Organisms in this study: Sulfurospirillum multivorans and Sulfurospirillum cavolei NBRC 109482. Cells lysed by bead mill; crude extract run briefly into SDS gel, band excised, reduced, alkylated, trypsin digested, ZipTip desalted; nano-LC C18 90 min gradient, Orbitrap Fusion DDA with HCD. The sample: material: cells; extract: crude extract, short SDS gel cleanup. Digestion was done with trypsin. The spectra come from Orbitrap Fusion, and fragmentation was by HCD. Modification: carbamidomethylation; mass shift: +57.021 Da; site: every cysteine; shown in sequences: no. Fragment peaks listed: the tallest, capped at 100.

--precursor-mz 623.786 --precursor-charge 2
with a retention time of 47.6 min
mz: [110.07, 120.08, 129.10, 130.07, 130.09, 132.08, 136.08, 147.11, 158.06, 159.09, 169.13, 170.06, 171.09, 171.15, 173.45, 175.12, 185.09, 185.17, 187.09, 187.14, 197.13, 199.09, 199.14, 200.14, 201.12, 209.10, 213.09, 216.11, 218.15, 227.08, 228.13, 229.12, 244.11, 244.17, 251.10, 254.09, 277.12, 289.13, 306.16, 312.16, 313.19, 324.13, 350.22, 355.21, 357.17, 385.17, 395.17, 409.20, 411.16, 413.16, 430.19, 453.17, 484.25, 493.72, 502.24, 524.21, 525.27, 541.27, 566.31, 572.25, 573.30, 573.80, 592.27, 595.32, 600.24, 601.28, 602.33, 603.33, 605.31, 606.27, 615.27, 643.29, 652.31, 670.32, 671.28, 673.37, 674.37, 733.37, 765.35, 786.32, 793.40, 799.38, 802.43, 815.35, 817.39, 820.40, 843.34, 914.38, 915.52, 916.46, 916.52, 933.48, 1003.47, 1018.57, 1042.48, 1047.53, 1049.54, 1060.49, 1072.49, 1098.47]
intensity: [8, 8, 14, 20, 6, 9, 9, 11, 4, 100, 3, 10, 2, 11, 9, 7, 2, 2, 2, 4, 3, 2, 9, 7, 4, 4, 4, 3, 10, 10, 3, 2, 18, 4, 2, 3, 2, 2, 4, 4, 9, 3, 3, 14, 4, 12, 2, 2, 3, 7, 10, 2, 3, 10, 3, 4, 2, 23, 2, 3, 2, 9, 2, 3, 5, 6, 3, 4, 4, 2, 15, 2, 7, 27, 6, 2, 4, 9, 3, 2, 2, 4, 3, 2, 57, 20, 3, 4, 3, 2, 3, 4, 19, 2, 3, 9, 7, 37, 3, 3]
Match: WGWFEGEHAK
Conf.: 99%
Alternatives: none
Modified residues: none; Monoisotopic mass: 1245.5567 Da; Share of listed intensity explained: 57%; Bond coverage: 9 of 9; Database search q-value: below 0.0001; Protein match: Fumarate reductase cytochrome b subunit (frdC, A0AA86AJF0); Organism: Sulfurospirillum multivorans; Measured neutral mass: 1245.557 Da; Order not fixed by the main ion series: none
Peaks accounted for:
110.07	imm(H)
120.08	imm(F)
129.10	y1-18
130.09	y1-17
147.11	y1
159.09	imm(W)
200.14	y2-18
201.12	y2-17
209.10	internal-HA
216.11	a2
218.15	y2
244.11	b2
277.12	internal-FE
324.13	internal-GEH
355.21	y3
395.17	internal-GEHA
409.20	y7(2+)
430.19	b3
453.17	internal-EGEH
484.25	y4
493.72	y8-17(2+)
502.24	y8(2+)
541.27	y5
615.27	prec-17(2+)
652.31	y6-18
670.32	y6
799.38	y7-18
817.39	y7
1003.47	y8
1042.48	y9-18
1060.49	y9
Another precursor seems to contribute: VVNLSGAGMLER (2+), giving y1 175.12, b2 199.14, b3 313.19, y5 605.31, y7 733.37, y8 820.40, y9 933.48, y10 1047.53